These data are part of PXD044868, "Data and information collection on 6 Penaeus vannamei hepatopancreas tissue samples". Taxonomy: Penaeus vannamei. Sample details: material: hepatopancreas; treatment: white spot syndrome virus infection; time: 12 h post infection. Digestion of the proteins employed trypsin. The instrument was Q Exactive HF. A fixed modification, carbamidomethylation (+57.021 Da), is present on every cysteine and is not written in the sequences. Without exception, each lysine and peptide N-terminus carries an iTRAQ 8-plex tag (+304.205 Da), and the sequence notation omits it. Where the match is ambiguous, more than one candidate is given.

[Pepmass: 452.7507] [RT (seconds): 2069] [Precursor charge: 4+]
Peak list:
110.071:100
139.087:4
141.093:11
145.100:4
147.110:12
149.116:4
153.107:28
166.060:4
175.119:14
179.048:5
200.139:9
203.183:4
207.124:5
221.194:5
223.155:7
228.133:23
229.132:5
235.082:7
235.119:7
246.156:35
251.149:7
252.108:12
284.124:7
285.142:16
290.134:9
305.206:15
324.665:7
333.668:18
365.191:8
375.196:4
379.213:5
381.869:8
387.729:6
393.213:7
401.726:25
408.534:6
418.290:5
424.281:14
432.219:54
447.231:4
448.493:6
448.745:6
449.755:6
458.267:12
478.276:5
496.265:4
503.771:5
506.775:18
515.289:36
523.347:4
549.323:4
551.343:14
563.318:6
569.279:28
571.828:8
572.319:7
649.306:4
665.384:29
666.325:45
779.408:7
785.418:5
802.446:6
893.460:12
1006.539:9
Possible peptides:
#1 FVNHLNLPHGEAR (99%)
PTMs: only the fixed ones; Molecular formula: C74[13C]7H126N25[15N]O21; Bonds covered: 11 of 12; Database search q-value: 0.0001; Observed mass: 1806.974 Da; Peptide ends: one end was not made by the enzyme
Peak assignments:
mz,ion
110.071,imm H
432.219,y4
666.325,y6
515.289,b6(2+)
246.156,y2
665.384,b3
569.279,y5
401.726,b4(2+)
228.133,int(LN)
506.775,b6-17(2+)
333.668,y6(2+)
285.142,y5(2+)
424.281,a1
175.119,y1
551.343,b2
252.108,int(NH)
893.460,y8
458.267,b5(2+)
200.139,int(LN-28)
1006.539,y9
571.828,b7(2+)
365.191,int(NHL)
381.869,y10(3+)
223.155,int(HL-28)
324.665,y6-18(2+)
251.149,int(HL)
779.408,y7
235.119,int(PH)
393.213,b4-17(2+)
449.755,b5-17(2+)
448.493,parent-17(4+)
563.318,b7-17(2+)
802.446,b4
448.745,parent-17(4+) isotope
229.132,y2-17
503.771,y9(2+)
785.418,b4-17
478.276,int(HLNL)
207.124,int(PH-28)
375.196,y3
523.347,a2
447.231,y8(2+)
649.306,y6-17